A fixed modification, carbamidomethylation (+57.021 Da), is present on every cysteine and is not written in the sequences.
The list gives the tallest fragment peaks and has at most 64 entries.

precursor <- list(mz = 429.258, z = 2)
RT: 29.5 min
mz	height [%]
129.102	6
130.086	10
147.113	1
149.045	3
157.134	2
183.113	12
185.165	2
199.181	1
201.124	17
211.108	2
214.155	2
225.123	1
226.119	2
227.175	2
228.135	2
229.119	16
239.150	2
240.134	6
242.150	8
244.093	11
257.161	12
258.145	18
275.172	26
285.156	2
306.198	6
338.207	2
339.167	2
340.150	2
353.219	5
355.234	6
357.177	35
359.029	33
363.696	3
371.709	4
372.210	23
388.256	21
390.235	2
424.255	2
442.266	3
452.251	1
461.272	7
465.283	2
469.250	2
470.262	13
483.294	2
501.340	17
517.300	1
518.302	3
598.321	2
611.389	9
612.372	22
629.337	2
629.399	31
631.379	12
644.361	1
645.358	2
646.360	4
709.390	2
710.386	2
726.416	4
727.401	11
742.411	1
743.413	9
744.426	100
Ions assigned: 129.102 (y1-H2O); 130.086 (y1-NH3); 147.113 (y1); 199.181 (int(LI-CO)); 201.124 (a2); 211.108 (b2-H2O); 214.155 (int(QL-CO)); 227.175 (int(LI)); 229.119 (b2); 242.150 (int(QL)); 244.093 (int(DQ)); 257.161 (y2-H2O); 258.145 (y2-NH3); 275.172 (y2); 339.167 (b3-H2O); 340.150 (b3-NH3); 355.234 (int(QLI)); 357.177 (b3); 388.256 (y3); 442.266 (a4); 452.251 (b4-H2O); 470.262 (b4); 483.294 (int(QLIQ)); 501.340 (y4); 612.372 (y5-NH3); 629.399 (y5); 726.416 (y6-H2O); 727.401 (y6-NH3); 744.426 (y6)
Rank 1: IDQLIQK
Confidence in the match: low, 50%
Not ruled out: IDQLLQK [low, 50%]
Mass alone cannot separate the I and L versions.

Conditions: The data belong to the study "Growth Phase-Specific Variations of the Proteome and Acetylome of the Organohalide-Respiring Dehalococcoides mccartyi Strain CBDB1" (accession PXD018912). The origin of the sample is Dehalococcoides mccartyi CBDB1. Recorded for this sample: strain: CBDB1; material: cells; medium: carbonate-buffered synthetic medium with acetate, hydrogen and 1,2,3-trichlorobenzene. The proteins underwent trypsin digestion.